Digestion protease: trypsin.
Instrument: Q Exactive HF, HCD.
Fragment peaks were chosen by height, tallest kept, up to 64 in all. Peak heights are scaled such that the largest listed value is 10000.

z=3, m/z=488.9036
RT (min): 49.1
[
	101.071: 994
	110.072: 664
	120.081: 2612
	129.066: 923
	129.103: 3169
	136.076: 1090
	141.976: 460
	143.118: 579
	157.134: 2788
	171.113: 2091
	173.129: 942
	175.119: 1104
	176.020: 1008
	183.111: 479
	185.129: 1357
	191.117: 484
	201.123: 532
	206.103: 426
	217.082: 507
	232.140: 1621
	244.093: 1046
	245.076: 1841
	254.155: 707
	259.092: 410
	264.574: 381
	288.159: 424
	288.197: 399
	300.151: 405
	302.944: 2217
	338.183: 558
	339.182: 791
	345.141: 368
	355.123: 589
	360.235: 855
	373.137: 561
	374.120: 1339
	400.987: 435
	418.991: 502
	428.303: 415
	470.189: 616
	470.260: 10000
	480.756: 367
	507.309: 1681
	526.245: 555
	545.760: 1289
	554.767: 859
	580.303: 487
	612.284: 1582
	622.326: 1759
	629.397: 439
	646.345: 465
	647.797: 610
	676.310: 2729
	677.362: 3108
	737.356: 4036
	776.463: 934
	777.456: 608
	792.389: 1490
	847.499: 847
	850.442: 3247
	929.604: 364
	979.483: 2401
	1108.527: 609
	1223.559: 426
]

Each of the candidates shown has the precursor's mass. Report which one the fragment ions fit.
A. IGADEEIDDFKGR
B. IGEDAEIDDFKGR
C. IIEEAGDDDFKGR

A fits best. b and y ions matched: 16 for A, 13 for B and 8 for C.

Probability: 0.99
Peak assignments: 175.119 y1; 232.140 y2; 360.235 y3; 507.309 y4; 254.155 y4++; 622.326 y5; 737.356 y6; 850.442 y7; 979.483 y8; 1108.527 y9; 554.767 y9++; 1223.559 y10; 612.284 y10++; 647.797 y11++; 676.310 y12++; 171.113 b2; 545.760 y9-H2O++; 143.118 a2; 244.093 int(GAD); 373.137 int(GADE); 374.120 int(DEE); 120.081 Imm-F